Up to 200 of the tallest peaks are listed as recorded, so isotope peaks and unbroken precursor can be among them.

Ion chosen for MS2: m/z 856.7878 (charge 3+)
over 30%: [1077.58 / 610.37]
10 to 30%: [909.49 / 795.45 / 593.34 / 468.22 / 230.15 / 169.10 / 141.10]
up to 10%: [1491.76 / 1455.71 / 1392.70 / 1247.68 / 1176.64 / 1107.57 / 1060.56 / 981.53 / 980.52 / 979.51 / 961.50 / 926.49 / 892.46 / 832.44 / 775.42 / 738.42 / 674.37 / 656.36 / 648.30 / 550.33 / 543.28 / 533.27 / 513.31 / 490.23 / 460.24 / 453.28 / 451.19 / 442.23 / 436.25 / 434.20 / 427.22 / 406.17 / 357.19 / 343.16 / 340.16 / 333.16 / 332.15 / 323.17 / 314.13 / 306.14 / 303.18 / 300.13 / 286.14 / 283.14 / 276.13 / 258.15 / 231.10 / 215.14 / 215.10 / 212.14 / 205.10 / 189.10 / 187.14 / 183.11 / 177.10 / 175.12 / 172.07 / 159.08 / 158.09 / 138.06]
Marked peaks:
- y1 +R, 175.12
- y2 +Q, 303.18
- y4 +PI, 513.31
- y5 +P, 610.37
- y6 +Q, 738.42
- y7 +G, 795.45
- y8 +N, 909.49
- y9 +A, 980.52
- y10 +P, 1077.58
- y11 +V, 1176.64
- y12 +A, 1247.68
- b2 +TK, 230.15
- b4 +TE, 460.24
- b6 +TI, 674.37
- b7 +T, 775.42
- b8 +G, 832.44
- b9 +F, 979.51
- b10 +Q, 1107.57
- b13 +VDA, 1392.70
- b14 +V, 1491.76
- y1-NH3, 158.09
- y5-NH3, 593.34
- y8-NH3, 892.46
- y10-NH3, 1060.56
- b2-H2O, 212.14
- b4-H2O, 442.23
- b5-H2O, 543.28
- b6-H2O, 656.36
- b9-H2O, 961.50
- int PA-CO, 141.10
- int TG, 159.08
- int PA, 169.10
- int NG, 172.07
- int GF-CO, 177.10
- int TI-CO, 187.14
- int GF, 205.10
- int VD, 215.10
- int TI, 215.14
- int TE, 231.10
- int FQ, 276.13
- int PAN, 283.14
- int VDA, 286.14
- int NGQ, 300.13
- int TGF, 306.14
- int TET-H2O, 314.13
- int QPP, 323.17
- int TET, 332.15
- int GFQ, 333.16
- int PANG, 340.16
- int QVD, 343.16
- int TGFQ, 434.20
- int QPPI, 436.25
- int PANGQ, 468.22
- int FQVD, 490.23
- y9+i, 981.53
Potential peptides:
1. TKTETITGFQVDAVPANGQPPIQR, 99%
PTMs: none | Monoisotopic mass: 2567.3344 Da | Error: +2.8 ppm | Intensity explained: 89% | Backbone bonds with an ion: 18 of 23 | Measured neutral mass: 2567.342 Da

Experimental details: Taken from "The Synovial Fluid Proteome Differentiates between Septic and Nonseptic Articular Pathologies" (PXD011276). This sample is of Equus caballus origin. Conditions of this sample: material: synovial fluid; health: osteoarthritis; extract: ProteoMiner low-abundance protein enrichment, on-bead tryptic digest. The enzyme used for digestion was trypsin. For these measurements the instrument was Q Exactive.